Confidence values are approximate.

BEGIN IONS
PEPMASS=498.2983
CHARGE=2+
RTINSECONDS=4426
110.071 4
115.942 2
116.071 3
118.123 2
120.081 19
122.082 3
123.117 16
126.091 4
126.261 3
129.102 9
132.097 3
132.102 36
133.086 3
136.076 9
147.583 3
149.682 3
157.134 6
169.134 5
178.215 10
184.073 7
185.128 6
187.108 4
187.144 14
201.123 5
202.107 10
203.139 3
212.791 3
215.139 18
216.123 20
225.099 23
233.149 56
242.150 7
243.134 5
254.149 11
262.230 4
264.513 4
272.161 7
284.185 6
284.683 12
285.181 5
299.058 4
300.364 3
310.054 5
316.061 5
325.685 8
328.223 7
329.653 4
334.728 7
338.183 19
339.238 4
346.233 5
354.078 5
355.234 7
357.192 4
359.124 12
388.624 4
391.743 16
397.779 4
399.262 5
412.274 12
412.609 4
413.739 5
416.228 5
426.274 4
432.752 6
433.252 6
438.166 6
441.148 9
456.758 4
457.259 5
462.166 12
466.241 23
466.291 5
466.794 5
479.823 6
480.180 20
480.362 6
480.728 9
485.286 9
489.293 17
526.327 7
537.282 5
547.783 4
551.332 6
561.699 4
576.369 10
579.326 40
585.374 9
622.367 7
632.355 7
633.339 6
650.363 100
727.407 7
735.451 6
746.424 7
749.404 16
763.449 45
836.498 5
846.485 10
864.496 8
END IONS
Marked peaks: Imm-H = 110.071, y1 = 132.102, internal-LA-CO = 157.134, internal-LA = 185.128, y2-H2O = 215.139, b2 = 225.099, y2 = 233.149, internal-IQ = 242.150, b6^2 = 325.685, y3-H2O = 328.223, b3 = 338.183, y3 = 346.233, internal-IQL = 355.234, y4-H2O = 399.262, internal-IQLA = 426.274, b8^2 = 432.752, b8^2 13C = 433.252, b4 = 466.241, precursor-H2O^2 = 489.293, a5 = 551.332, b5 = 579.326, a6 = 622.367, b6-H2O = 632.355, b6-NH3 = 633.339, b6 = 650.363, a7 = 735.451, b7-NH3 = 746.424, b7 = 763.449, a8 = 836.498, b8-H2O = 846.485, b8 = 864.496
Rank 1: SHIQLALTL
Match probability: 99%
Next best: none
Modifications: none | Calculated monoisotopic mass: 994.5811 Da | Precursor error: +0.9 ppm | Species: Homo sapiens | Order taken from the database: S1-H2

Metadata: The sample comes from Homo sapiens. Enzyme: none (no digestion step). Fragmentation was carried out by HCD, with Orbitrap Fusion Lumos as the instrument.